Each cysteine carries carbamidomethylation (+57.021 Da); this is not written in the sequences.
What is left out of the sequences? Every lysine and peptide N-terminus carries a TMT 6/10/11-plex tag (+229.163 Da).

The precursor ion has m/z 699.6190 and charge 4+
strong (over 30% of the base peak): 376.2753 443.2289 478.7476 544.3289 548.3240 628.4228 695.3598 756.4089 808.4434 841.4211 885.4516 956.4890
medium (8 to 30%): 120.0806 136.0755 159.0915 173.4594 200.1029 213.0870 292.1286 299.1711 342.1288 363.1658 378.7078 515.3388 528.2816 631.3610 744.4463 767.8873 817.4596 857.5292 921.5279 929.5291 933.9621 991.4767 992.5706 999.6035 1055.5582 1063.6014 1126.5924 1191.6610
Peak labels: imm. F = 120.08, imm. W = 159.09, b3 = 515.34, ILWD internal = 528.28, b4 = 628.42, precursor-NH3++++ = 695.36, y13++ = 767.89, y7 = 817.46, y14++ = 841.42, b6 = 929.53, y16++ = 933.96, y17++ = 991.48
Call: ATILWDNAFSEMDRVPFVVAER, probability 90%
Monoisotopic mass: 2794.4315 Da | Error: +5.5 ppm | Share of listed intensity explained: 24% | Bond coverage: 7 of 21 | Observed mass: 2794.447 Da

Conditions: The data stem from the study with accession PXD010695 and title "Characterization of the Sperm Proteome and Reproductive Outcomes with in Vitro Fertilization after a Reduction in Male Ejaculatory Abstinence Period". The sample was taken from Homo sapiens. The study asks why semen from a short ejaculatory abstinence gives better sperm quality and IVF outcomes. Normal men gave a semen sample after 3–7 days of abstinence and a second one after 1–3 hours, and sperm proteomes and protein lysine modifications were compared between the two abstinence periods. Protease: trypsin. Mass spectrometer Orbitrap Fusion, fragmentation HCD.